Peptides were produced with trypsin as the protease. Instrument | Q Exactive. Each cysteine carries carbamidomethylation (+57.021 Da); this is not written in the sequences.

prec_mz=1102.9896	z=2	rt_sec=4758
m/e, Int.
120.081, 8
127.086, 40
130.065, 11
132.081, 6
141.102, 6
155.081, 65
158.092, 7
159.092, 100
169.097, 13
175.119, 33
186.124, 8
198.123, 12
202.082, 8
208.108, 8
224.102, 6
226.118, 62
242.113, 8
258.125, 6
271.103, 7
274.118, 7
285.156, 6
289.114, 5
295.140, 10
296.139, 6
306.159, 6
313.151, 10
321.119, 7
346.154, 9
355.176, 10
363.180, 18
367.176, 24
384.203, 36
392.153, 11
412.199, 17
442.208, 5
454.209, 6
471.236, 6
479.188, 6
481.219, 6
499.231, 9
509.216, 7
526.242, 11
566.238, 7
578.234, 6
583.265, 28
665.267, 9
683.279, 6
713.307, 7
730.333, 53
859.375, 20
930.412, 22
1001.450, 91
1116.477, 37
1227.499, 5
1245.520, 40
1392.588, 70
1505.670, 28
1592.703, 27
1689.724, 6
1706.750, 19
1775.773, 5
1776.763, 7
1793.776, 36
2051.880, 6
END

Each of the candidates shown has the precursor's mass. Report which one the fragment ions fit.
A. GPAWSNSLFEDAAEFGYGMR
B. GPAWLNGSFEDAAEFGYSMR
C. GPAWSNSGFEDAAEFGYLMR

Option A.

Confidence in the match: 0.99
Ions assigned: imm W = 159.092 | y9 = 1001.450 | y12 = 1392.588 | b2 = 155.081 | b3 = 226.118 | y6 = 730.333 | a2 = 127.086 | y11 = 1245.520 | y10 = 1116.477 | y16 = 1793.776 | a4 = 384.203 | y1 = 175.119 | y13 = 1505.670 | y5 = 583.265 | y14 = 1592.703 | y8 = 930.412 | y7 = 859.375 | y15 = 1706.750 | y3 = 363.180 | b4 = 412.199 | int. PA = 169.097 | a3 = 198.123 | y4 = 526.242 | int. PAW = 355.176 | y3-NH3 = 346.154 | b5 = 499.231 | int. SN = 202.082 | imm F = 120.081 | b3-H2O = 208.108 | int. SNS-H2O = 271.103 | y5-NH3 = 566.238 | y16-NH3 = 1776.763 | y1-NH3 = 158.092 | y4-NH3 = 509.216 | y6-NH3 = 713.307 | int. WS = 274.118 | y15-NH3 = 1689.724 | int. PA-CO = 141.102 | b5-H2O = 481.219 | int. AW = 258.125 | b7-NH3 = 683.279 | y2 = 306.159 | a5 = 471.236 | y11-H2O = 1227.499 | int. SNS = 289.114 | y16-H2O = 1775.773 | int. PAWS = 442.208